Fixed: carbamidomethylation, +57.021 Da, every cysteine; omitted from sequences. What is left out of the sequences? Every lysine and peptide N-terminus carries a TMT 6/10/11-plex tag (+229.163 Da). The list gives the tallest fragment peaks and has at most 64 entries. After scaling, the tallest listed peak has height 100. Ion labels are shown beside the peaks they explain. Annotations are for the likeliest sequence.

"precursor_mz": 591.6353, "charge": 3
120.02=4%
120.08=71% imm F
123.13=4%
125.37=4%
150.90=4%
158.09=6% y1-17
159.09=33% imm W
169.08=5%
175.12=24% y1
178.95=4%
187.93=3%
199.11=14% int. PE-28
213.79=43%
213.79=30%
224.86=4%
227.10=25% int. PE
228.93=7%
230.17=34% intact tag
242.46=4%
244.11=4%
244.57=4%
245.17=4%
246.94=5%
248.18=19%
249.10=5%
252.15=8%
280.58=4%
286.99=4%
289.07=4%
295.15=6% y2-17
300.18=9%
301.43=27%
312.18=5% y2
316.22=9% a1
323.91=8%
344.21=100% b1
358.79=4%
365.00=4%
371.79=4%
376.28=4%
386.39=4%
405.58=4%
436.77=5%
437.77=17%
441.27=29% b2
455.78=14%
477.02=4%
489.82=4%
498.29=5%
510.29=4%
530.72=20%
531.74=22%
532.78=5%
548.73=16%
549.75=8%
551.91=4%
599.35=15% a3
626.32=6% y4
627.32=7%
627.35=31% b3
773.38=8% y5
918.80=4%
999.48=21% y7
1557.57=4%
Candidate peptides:
#1 NPWFPEFWQHR, confident, 99%
Modified residues: only the fixed ones
Elemental formula: C84[13C]4H114N21[15N]O18
Calculated mass: 1771.8786 Da
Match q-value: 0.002
Source protein: Metabotropic glutamate receptor 1 (Grm1, P97772)
Neutral mass: 1771.884 Da
Stretches of unproven order: P5-E6, W8-Q9

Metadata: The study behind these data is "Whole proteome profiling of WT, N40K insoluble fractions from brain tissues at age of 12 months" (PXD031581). Derived from Mus musculus. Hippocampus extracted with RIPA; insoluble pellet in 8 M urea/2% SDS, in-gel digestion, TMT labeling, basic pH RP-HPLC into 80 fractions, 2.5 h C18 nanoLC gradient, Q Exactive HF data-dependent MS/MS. Peptides were generated by digestion with trypsin. Spectra were acquired by HCD fragmentation; the instrument was Q Exactive HF.